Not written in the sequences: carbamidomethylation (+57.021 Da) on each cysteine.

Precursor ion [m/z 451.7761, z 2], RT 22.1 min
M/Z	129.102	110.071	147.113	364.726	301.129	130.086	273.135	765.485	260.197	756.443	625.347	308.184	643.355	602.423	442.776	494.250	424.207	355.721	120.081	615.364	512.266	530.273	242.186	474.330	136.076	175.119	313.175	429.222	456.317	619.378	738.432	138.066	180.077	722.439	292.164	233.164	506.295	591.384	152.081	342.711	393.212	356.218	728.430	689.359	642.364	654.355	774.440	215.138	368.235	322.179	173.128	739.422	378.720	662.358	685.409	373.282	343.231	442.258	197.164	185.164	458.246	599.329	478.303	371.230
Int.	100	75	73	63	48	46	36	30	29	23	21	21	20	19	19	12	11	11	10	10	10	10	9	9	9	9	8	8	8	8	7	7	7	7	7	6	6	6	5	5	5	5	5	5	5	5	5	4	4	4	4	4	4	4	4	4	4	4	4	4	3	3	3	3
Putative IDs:
1) HYKTILK: almost certain
Formula: C43H71N11O10; Calculated mass: 901.5385 Da; Matched intensity: 71%; Precursor neutral mass: 901.538 Da
Peak labels: H immonium at 110.071; y1-H2O at 129.102; y1-NH3 at 130.086; Y immonium at 136.076; y1 at 147.113; TI internal at 215.138; y2-H2O at 242.186; y2 at 260.197; a2 at 273.135; YK internal at 292.164; b2 at 301.129; b5-H2O 2+ at 313.175; b5 2+ at 322.179; y3 at 373.282; b6 2+ at 378.720; YKT internal at 393.212; b3 at 429.222; parent-H2O 2+ at 442.776; y4-H2O at 456.317; y4 at 474.330; YKTI internal at 506.295; b4-H2O at 512.266; b4 at 530.273; y5 at 602.423; a5 at 615.364; b5-H2O at 625.347; b5 at 643.355; b6-H2O at 738.432; b6 at 756.443; y6 at 765.485

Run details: The sample: run type: standard. The method of fragmentation was HCD. Material: synthetic peptides.